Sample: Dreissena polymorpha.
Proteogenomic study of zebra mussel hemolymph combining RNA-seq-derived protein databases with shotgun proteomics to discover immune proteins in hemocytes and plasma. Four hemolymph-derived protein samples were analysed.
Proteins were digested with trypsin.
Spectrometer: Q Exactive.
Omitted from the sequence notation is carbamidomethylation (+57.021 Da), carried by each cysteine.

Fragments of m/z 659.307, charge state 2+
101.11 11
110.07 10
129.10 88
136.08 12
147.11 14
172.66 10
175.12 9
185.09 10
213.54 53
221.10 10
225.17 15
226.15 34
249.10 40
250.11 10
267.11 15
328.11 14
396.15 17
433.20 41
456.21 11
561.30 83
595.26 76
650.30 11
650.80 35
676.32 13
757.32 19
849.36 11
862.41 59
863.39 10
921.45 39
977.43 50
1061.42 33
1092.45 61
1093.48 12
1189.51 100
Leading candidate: KPDDWDEREK
Match confidence: very strong, 99%
Modifications: none; Formula: C56H84N16O21; Explained intensity: 66%; Protein's organism: Dreissena polymorpha; Observed mass: 1316.599 Da; Residues whose order the peaks leave open: E7-E9
Assigned peaks:
101.11 11 a1
110.07 10 ?
129.10 88 y1-H2O
136.08 12 ?
147.11 14 y1
172.66 10 ?
175.12 9 ?
185.09 10 ?
213.54 53 ?
221.10 10 ?
225.17 15 ?
226.15 34 b2
249.10 40 ?
250.11 10 ?
267.11 15 ?
328.11 14 int PDD
396.15 17 ?
433.20 41 ?
456.21 11 b4
561.30 83 y4
595.26 76 y9++
650.30 11 precursor-H2O++
650.80 35 precursor-NH3++
676.32 13 y5
757.32 19 b6
849.36 11 ?
862.41 59 y6
863.39 10 ?
921.45 39 ?
977.43 50 y7
1061.42 33 ?
1092.45 61 y8
1093.48 12 ?
1189.51 100 y9